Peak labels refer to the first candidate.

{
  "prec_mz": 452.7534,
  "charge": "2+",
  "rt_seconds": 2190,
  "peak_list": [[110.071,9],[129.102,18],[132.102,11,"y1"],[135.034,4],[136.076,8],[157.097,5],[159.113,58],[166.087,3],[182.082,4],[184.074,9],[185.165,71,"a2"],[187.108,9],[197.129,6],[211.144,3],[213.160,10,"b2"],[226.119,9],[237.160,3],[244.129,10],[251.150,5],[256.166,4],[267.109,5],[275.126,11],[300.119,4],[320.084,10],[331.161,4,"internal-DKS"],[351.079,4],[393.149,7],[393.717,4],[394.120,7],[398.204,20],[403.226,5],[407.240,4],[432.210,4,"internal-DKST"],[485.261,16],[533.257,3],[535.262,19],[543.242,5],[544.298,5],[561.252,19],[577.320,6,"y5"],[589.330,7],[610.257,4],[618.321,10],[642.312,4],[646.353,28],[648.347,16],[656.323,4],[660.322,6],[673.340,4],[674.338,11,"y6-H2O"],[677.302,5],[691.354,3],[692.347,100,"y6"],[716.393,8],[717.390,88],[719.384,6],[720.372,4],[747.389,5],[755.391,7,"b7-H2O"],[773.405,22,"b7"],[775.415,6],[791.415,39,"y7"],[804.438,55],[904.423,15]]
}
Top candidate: LVDKSTEL (confidence 0.90); or GSVSETIVI (confidence 0.05)
The evidence is split between these peptides.
PTMs: none | Formula: C39H69N9O15 | Bonds covered: 4 of 7 | Order not fixed by the main ion series: K4-E7

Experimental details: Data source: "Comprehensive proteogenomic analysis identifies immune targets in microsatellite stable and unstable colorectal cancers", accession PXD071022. Source species: Homo sapiens. Sample conditions: material: primary tumor tissue (colon); clinical group: colorectal adenocarcinoma; extract: HLA class I peptides (W6/32 immunoprecipitation). Proteolytic digestion was not part of the sample preparation. The mass spectrometer was Orbitrap Ascend.